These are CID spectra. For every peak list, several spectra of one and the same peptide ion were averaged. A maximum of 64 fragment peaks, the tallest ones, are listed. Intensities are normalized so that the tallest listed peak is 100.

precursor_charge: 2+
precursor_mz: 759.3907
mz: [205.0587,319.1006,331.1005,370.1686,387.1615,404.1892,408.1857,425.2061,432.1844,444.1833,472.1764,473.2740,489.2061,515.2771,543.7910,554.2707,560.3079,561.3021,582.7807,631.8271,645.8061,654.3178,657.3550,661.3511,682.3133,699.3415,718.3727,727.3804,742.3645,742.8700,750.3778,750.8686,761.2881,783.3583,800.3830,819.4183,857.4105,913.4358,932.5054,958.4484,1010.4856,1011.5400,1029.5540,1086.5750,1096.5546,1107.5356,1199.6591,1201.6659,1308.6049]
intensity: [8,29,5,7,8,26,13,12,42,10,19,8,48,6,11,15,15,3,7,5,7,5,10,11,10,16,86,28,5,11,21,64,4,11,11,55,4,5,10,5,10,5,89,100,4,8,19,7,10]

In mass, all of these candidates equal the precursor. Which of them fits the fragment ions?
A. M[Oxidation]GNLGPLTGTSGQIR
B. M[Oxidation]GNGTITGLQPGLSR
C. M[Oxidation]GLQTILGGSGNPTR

A (M[Oxidation]GNLGPLTGTSGQIR). Count of matched b and y ions: 20 for A, 4 for B and 2 for C.

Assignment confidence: almost certain, 99%
Peak assignments:
  205.0587 b2
  319.1006 b3
  404.1892 a4
  425.2061 b5-CH4SO
  432.1844 b4
  472.1764 b5-NH3
  473.2740 y4
  489.2061 b5
  515.2771 y10^2
  543.7910 y11^2
  560.3079 y5
  561.3021 y5 M+1
  657.3550 y13^2
  661.3511 y6
  682.3133 b7-NH3
  699.3415 b7
  718.3727 y7
  727.3804 precursor-CH4SO^2
  750.3778 precursor-H2O^2
  750.8686 precursor-NH3^2
  783.3583 b8-NH3
  800.3830 b8
  819.4183 y8
  857.4105 b9
  932.5054 y9
  958.4484 b10
  1011.5400 y10-H2O
  1029.5540 y10
  1086.5750 y11
  1199.6591 y12